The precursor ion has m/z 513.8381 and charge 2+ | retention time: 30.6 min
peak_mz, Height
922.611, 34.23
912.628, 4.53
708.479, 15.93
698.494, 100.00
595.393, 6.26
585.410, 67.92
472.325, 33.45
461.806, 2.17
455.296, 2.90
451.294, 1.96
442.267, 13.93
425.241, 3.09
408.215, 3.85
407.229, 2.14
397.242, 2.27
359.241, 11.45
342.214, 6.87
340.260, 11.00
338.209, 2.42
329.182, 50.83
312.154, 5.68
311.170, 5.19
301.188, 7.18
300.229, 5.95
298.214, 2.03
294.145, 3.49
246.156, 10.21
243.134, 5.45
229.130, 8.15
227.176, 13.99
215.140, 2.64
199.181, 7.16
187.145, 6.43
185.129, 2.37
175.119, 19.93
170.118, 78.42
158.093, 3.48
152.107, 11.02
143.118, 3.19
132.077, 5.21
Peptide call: NK[hydroxyisobutyryl]LILIAR
Confidence in the match: very likely
Close rivals: n/a
Backbone bonds with an ion: 7 of 7; Organism: Mus musculus; Measured neutral mass: 1025.662 Da; Order not fixed by the main ion series: none
Peaks accounted for: y_1-NH3 (158.093), y_1 (175.119), int(IA) (185.129), int(LI-CO) (199.181), int(LI) (227.176), y_2-NH3 (229.130), y_2 (246.156), int(LIA) (298.214), a_2 (301.188), b_2-H2O (311.170), b_2-NH3 (312.154), b_2 (329.182), int(LIL) (340.260), y_3-NH3 (342.214), y_3 (359.241), b_3-NH3 (425.241), b_3 (442.267), y_4-NH3 (455.296), y_4 (472.325), y_5 (585.410), y_6 (698.494), y_7 (912.628)

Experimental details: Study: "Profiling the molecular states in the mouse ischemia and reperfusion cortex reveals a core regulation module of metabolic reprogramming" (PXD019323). Sample: Mus musculus. enzyme=trypsin. MS/MS on Q Exactive Plus, fragmentation by HCD.